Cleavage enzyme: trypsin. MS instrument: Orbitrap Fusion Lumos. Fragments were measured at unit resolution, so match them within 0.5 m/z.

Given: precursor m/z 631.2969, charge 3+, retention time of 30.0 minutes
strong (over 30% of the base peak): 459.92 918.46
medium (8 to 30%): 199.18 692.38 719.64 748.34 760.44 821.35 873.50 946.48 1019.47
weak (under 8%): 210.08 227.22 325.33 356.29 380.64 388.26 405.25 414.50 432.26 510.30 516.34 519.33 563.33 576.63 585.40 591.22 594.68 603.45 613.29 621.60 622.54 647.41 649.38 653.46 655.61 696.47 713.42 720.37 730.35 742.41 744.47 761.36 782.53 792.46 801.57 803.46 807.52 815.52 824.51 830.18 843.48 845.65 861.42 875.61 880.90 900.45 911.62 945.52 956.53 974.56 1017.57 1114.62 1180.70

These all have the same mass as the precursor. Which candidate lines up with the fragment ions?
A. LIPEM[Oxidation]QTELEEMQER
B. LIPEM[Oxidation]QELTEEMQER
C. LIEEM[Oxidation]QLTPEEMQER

Candidate C: LIEEM[Oxidation]QLTPEEMQER. Matched b and y fragment ions: 6 for A, 6 for B and 13 for C.

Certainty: 99%
Labelled peaks:
432.26  y3 +QER
563.33  y4 +M
692.38  y5 +E
821.35  y6 +E
918.46  y7 +P
459.92  y7 2+
1019.47  y8 +T
510.30  y8 2+
227.22  b2 +LI
356.29  b3 +E
760.44  b6 +EM[Oxidation]Q
873.50  b7 +L
974.56  b8 +T
803.46  y6-H2O
900.45  y7-H2O
1114.62  y9-H2O
742.41  b6-H2O
956.53  b8-H2O
199.18  a2
761.36  b6 13C